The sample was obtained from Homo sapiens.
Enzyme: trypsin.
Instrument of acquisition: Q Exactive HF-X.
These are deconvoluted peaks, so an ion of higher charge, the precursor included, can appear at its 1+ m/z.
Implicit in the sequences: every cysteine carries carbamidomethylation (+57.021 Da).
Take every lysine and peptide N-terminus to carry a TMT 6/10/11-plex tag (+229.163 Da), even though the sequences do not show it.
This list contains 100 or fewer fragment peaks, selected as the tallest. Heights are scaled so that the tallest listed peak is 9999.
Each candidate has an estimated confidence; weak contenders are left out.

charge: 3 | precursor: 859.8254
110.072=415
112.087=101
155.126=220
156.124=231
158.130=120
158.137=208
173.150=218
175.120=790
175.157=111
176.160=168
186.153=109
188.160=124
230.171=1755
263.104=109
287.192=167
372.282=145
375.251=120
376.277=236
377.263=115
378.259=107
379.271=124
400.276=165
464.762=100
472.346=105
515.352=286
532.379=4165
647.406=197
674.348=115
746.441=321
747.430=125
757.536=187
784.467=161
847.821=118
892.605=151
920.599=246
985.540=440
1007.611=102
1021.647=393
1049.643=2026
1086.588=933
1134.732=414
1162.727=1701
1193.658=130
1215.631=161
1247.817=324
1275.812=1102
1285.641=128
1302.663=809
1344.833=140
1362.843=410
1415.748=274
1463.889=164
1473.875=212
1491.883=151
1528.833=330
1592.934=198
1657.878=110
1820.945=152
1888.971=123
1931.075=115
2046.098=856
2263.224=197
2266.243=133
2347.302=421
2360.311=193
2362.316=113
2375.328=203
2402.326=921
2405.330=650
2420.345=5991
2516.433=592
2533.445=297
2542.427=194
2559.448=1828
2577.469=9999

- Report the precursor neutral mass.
  From (m/z − 1.00728) × 3 we get 2576.454 Da.

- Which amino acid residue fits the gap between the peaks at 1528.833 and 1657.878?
  A residue mass of 129.043, that of glutamate (E), matches the observed gap of 129.045.

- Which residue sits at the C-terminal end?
  That is arginine (R).

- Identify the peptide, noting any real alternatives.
  GLKYELISETGGSHDKR (prob. 99%)

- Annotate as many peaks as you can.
  * 110.072 = imm(H)
* 112.087 = imm(R-NH3)
* 175.120 = y1
* 230.171 = cleaved tag
* 287.192 = b1
* 372.282 = a2
* 379.271 = b3²⁺
* 400.276 = b2
* 464.762 = y6²⁺
* 515.352 = y2-NH3
* 532.379 = y2
* 647.406 = y3
* 746.441 = b9²⁺
* 757.536 = b3
* 784.467 = y4
* 892.605 = a4
* 920.599 = b4
* 985.540 = y7
* 1021.647 = a5
* 1049.643 = b5
* 1086.588 = y8
* 1134.732 = a6
* 1162.727 = b6
* 1193.658 = b16-NH3²⁺
* 1215.631 = y9
* 1247.817 = a7
* 1275.812 = b7
* 1285.641 = y10-NH3
* 1302.663 = y10
* 1344.833 = b8-H2O
* 1362.843 = b8
* 1415.748 = y11
* 1463.889 = a9
* 1473.875 = b9-H2O
* 1491.883 = b9
* 1528.833 = y12
* 1592.934 = b10
* 1657.878 = y13
* 1820.945 = y14
* 1931.075 = b14
* 2046.098 = b15
* 2577.469 = p

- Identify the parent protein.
  Spermatid perinuclear RNA-binding protein (STRBP, Q96SI9), residues 524 to 540 (other genes whose proteins hold it: 1).

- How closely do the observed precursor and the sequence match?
  Taking 859.8250 as the calculated m/z, the error equals +0.5 ppm.

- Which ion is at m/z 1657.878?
  m/z 1657.878 is labelled y13, which refers to the last 13 residues (ELISETGGSHDKR), charge 1+.

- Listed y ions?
  y1, y2, y3, y4, y6, y7, y8, y9, y10, y11, y12, y13 and y14.